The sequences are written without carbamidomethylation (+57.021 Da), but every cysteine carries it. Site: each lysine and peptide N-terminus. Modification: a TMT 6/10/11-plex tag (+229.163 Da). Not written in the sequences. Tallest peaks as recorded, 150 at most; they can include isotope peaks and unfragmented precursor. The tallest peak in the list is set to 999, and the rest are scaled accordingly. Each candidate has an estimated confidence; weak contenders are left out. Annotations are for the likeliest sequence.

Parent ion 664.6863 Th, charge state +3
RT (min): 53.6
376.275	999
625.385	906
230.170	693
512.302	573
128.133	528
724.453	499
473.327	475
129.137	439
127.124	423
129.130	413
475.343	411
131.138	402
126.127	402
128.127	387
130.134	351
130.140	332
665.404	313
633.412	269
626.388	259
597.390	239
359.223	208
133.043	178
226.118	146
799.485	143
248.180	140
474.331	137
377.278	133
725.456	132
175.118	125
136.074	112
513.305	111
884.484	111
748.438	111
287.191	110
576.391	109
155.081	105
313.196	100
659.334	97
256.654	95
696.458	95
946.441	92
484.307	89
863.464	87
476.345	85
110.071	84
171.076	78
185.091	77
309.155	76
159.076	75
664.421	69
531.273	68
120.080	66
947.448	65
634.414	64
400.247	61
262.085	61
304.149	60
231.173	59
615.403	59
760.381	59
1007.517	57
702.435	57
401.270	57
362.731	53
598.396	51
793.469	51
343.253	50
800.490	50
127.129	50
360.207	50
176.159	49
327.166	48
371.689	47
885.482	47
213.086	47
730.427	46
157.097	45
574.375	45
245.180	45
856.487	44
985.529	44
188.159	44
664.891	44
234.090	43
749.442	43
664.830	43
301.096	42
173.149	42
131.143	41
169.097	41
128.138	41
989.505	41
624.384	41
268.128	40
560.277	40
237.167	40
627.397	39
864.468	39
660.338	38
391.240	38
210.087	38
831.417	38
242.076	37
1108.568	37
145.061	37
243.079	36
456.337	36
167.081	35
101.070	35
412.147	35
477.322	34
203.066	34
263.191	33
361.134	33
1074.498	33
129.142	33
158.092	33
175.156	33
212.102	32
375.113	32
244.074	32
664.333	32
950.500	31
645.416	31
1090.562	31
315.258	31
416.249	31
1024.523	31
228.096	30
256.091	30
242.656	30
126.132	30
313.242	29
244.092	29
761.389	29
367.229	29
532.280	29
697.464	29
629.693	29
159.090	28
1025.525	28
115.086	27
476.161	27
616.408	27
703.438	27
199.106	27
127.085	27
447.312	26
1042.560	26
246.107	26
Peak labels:
m/z 376.275: y1+ +K
m/z 475.343: y2+ +V
m/z 576.391: y3+ +T
m/z 633.412: y4+ +G
m/z 748.438: y5+ +D
m/z 863.464: y6+ +D
m/z 950.500: y7+ +S
m/z 1007.517: y8+ +G
m/z 1108.568: y9+ +T
m/z 287.191: b1+ +G
m/z 512.302: b3+ +PQ
m/z 625.385: b4+ +L
m/z 724.453: b5+ +V
m/z 884.484: b6+ +C
m/z 985.529: b7+ +T
m/z 1042.560: b8+ +G
m/z 615.403: y4-H2O+
m/z 730.427: y5-H2O+
m/z 989.505: y8-H2O+
m/z 1090.562: y9-H2O+
m/z 484.307: a3+
m/z 597.390: a4+
m/z 696.458: a5+
m/z 856.487: a6+
m/z 145.061: internal-GS
m/z 159.076: internal-TG
m/z 203.066: internal-SD
m/z 226.118: internal-PQ
m/z 228.096: internal-TGS-H2O
m/z 234.090: internal-CT-CO
m/z 244.074: internal-CT-H2O
m/z 246.107: internal-TGS
m/z 262.085: internal-CT
m/z 361.134: internal-TGSD
m/z 375.113: internal-GSDD
m/z 101.070: Q immonium
m/z 133.043: C(cam) immonium
m/z 230.170: tag ion
m/z 126.127: reporter
m/z 126.132: reporter
m/z 127.124: reporter
m/z 127.129: reporter
m/z 128.127: reporter
m/z 128.133: reporter
m/z 128.138: reporter
m/z 129.130: reporter
m/z 129.137: reporter
m/z 129.142: reporter
m/z 130.134: reporter
m/z 130.140: reporter
m/z 131.138: reporter
m/z 131.143: reporter
m/z 231.173: tag ion isotope
m/z 377.278: y1+ isotope
m/z 476.345: y2+ isotope
m/z 513.305: b3+ isotope
m/z 598.396: a4+ isotope
m/z 616.408: y4-H2O+ isotope
m/z 626.388: b4+ isotope
m/z 627.397: b4+ 2nd isotope
m/z 634.414: y4+ isotope
m/z 697.464: a5+ isotope
m/z 725.456: b5+ isotope
m/z 749.442: y5+ isotope
m/z 864.468: y6+ isotope
m/z 885.482: b6+ isotope
Sequence: GPQLVCTGSDDGTVK
Probability correct: 99%
PTMs: only the fixed ones
Molecular formula: C78[13C]8H144N20[15N]2O29S
Error: -1.4 ppm
Share of listed intensity explained: 69%
Backbone bonds with an ion: 13 of 14
Organism: Mus musculus
Order taken from the database: P2-Q3

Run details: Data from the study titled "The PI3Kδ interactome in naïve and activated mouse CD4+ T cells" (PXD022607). Derived from Mus musculus. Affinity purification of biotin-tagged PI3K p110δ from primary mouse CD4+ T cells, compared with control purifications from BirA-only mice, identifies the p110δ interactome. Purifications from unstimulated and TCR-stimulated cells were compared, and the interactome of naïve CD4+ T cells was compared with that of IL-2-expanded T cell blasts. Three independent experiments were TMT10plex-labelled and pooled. Conditions of this sample: material: CD4+ T cell blasts; extract: streptavidin affinity purification; mixed: p110δ-AviTag vs control pull-down, unstimulated vs TCR-stimulated. The digest was prepared with trypsin. MS instrument: Q Exactive Plus | fragmentation: HCD.